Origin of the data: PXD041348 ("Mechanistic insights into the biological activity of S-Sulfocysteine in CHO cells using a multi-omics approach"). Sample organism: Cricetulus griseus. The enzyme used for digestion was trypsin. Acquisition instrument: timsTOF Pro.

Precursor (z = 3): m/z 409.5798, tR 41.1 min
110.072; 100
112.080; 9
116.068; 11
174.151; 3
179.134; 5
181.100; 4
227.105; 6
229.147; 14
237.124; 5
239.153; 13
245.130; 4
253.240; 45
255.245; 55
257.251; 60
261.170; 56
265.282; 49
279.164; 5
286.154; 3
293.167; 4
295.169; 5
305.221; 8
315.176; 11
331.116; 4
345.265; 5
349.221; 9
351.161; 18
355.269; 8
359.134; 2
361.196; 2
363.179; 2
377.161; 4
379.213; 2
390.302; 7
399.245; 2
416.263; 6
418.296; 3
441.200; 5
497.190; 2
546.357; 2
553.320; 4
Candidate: [TMTpro]-LQQHLQR
ID confidence: probable, 90%
Competing matches: n/a
Modifications: a TMTpro tag on the N-terminus; Chemical formula: C47[13C]7H92N16[15N]2O14; Error: -3.3 ppm; Intensity explained: 22%; Bond coverage: 4 of 6; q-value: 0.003; Precursor neutral mass: 1225.718 Da
Annotated peaks:
110.072; 100 [Imm-H]
112.080; 9 [?]
116.068; 11 [?]
174.151; 3 [?]
179.134; 5 [?]
181.100; 4 [?]
227.105; 6 [?]
229.147; 14 [?]
237.124; 5 [?]
239.153; 13 [?]
245.130; 4 [?]
253.240; 45 [?]
255.245; 55 [?]
257.251; 60 [?]
261.170; 56 [?]
265.282; 49 [?]
279.164; 5 [?]
286.154; 3 [y2-17]
293.167; 4 [?]
295.169; 5 [?]
305.221; 8 [?]
315.176; 11 [?]
331.116; 4 [?]
345.265; 5 [?]
349.221; 9 [?]
351.161; 18 [?]
355.269; 8 [?]
359.134; 2 [?]
361.196; 2 [?]
363.179; 2 [?]
377.161; 4 [?]
379.213; 2 [?]
390.302; 7 [a1]
399.245; 2 [?]
416.263; 6 [y3]
418.296; 3 [b1]
441.200; 5 [?]
497.190; 2 [?]
546.357; 2 [b2]
553.320; 4 [y4]